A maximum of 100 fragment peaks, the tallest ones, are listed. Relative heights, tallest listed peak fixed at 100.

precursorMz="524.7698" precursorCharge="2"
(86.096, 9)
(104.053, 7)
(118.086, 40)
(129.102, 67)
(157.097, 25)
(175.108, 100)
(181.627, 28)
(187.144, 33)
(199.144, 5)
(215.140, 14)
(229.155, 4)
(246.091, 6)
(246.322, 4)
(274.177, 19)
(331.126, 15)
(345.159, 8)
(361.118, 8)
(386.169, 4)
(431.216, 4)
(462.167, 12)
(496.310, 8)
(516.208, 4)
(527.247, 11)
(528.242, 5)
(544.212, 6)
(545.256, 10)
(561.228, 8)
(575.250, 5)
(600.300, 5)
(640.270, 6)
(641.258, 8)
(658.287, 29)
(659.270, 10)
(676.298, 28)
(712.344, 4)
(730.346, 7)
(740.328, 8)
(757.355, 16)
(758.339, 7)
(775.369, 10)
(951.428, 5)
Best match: TLTDNMVVGV
Match confidence: firm
Lower-ranked matches: none close
Error: -1.9 ppm
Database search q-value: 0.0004
Precursor neutral mass: 1047.525 Da
Stretches of unproven order: T1-L2, T3-D4
Fragment ions: 86.096 imm. L/I; 104.053 imm. M; 118.086 y1; 157.097 y2-H2O; 175.108 y2; 187.144 a2; 199.144 internal-VV; 215.140 b2; 246.091 internal-NM; 274.177 y3; 331.126 internal-TDN; 345.159 internal-NMV; 361.118 internal-DNM; 431.216 b4; 462.167 internal-TDNM; 527.247 b5-H2O; 545.256 b5; 658.287 b6-H2O; 659.270 b6-NH3; 676.298 b6; 757.355 b7-H2O; 758.339 b7-NH3; 775.369 b7

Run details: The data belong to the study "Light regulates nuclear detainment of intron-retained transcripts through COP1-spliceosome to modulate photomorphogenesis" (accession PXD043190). Taxonomy: Arabidopsis thaliana. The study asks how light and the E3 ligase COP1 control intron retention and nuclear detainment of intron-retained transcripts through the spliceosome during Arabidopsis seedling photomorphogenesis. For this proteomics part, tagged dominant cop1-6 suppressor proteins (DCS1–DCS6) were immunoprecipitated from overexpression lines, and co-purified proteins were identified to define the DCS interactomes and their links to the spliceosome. Sample conditions: genotype: DCS1 overexpression (YFP tag); treatment: immunoprecipitation bait DCS1 (YFP tag). The peptides come from proteins digested with trypsin. Instrument and fragmentation method: Orbitrap Fusion, HCD.